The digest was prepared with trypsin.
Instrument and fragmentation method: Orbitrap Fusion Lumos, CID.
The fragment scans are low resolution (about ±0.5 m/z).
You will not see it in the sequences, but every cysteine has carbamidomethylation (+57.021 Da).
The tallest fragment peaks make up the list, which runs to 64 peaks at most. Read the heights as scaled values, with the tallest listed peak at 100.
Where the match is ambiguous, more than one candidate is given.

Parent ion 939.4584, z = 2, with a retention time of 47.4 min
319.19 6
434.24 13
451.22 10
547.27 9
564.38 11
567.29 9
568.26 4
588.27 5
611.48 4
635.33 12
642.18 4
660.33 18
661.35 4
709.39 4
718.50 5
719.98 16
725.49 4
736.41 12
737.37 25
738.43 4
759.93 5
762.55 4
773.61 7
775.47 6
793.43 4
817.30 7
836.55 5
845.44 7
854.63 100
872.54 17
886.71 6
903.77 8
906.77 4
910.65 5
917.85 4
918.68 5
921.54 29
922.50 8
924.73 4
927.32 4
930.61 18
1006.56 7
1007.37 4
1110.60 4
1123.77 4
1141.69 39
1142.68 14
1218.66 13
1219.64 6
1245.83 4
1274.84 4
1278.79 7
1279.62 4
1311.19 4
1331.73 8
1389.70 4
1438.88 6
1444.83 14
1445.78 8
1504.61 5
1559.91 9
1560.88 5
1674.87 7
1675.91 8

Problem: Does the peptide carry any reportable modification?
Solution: No.

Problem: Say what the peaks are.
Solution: y3 +DGK = 319.19; y4 +D = 434.24; y5 +I = 547.27; y6 +L = 660.33; y7 +I = 773.61; y8 +V = 872.54; y11 +PGD = 1141.69; y12 +H = 1278.79; y13 +C = 1438.88; y13 2+ = 719.98; y16 2+ +PGD = 854.63; b7 = 737.37; b10 +PGD = 1006.56; b12 +VI = 1218.66; b13 +L = 1331.73; b14 +I = 1444.83; b15 +D = 1559.91; b16 +D = 1674.87; y11-H2O = 1123.77; a7 = 709.39; precursor-H2O 2+ = 930.61; y6 iso1 = 661.35; b7 iso1 = 738.43; b10 iso1 = 1007.37; y11 iso1 = 1142.68; b12 iso1 = 1219.64; y12 iso1 = 1279.62; b14 iso1 = 1445.78; b15 iso1 = 1560.88; b16 iso1 = 1675.91

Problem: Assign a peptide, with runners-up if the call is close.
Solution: GLPGDCHPGDVILIDDGK - 99%